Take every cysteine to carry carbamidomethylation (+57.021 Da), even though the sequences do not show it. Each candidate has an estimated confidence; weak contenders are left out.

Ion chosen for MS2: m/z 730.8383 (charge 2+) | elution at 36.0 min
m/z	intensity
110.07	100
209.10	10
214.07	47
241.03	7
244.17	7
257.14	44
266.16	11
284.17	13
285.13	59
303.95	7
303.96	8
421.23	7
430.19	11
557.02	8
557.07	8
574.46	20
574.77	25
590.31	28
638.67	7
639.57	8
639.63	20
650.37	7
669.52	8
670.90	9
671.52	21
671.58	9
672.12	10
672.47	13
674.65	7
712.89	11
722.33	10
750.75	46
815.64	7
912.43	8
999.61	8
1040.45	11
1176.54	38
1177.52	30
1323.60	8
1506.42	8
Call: HFYTFTNEHHK - 0.99
Formula: C68H89N19O18
Theoretical neutral mass: 1459.6633 Da
Explained intensity: 44%
Bond coverage: 5 of 10
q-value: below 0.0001
From protein: Exosome complex exonuclease RRP44 (Dis3, Q9CSH3)
Position in protein: 119-129
Species: Mus musculus
Measured neutral mass: 1459.662 Da
Stretches of unproven order: Y3-T4, F5-E8, H10-K11
Fragment annotation: Imm-H at 110.07; a(2) at 257.14; y(2)-H2O at 266.16; y(2) at 284.17; b(2) at 285.13; y(3) at 421.23; b(3)-H2O at 430.19; precursor-NH3++ at 722.33; y(7) at 912.43; b(8) at 1040.45; y(9) at 1176.54; y(10) at 1323.60

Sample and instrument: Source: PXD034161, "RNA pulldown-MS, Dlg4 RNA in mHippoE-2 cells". The sample comes from Mus musculus. The study seeks RNA-binding proteins that prefer m6A-modified RNA, using a biotinylated RNA bait from a known m6A site in the Dlg4 (PSD-95) mRNA 3'-UTR. Lysates of a mouse hippocampal cell line were pulled down with m6A-RNA, unmodified A-RNA or no RNA, and the eluates were compared by proteomics. Experimental condition: strain: mHippoE-2; material: hippocampal cell line lysate; extract: RNA pulldown, streptavidin-agarose, biotin elution. Proteolysis: trypsin. Data acquired on Q Exactive HF.